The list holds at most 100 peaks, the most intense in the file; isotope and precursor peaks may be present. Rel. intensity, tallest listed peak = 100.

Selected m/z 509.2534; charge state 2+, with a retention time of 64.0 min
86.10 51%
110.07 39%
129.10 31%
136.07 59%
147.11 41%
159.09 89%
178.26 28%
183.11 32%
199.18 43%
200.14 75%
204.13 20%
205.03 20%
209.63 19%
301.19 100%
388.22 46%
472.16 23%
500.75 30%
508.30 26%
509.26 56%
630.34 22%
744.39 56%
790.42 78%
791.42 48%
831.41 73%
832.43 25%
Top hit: WSNELSPGK, 0.99
Elemental formula: C45H68N12O15 | Monoisotopic mass: 1016.4927 Da | Explained intensity: 49% | Bonds covered: 7 of 8 | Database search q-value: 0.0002 | Observed mass: 1016.492 Da | Order taken from the database: E4-L5
What each peak is:
| m/z | ion |
|---|---|
| 147.11 | y1 +K |
| 204.13 | y2 +G |
| 301.19 | y3 +P |
| 388.22 | y4 +S |
| 630.34 | y6 +EL |
| 744.39 | y7 +N |
| 831.41 | y8 +S |
| 129.10 | y1-H2O |
| 500.75 | parent-NH3^2+ |
| 86.10 | imm(L/I) |
| 159.09 | imm(W) |

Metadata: Sample conditions: organism: Saccharomyces cerevisiae. Enzyme used for proteolysis: trypsin. Fragmented using HCD.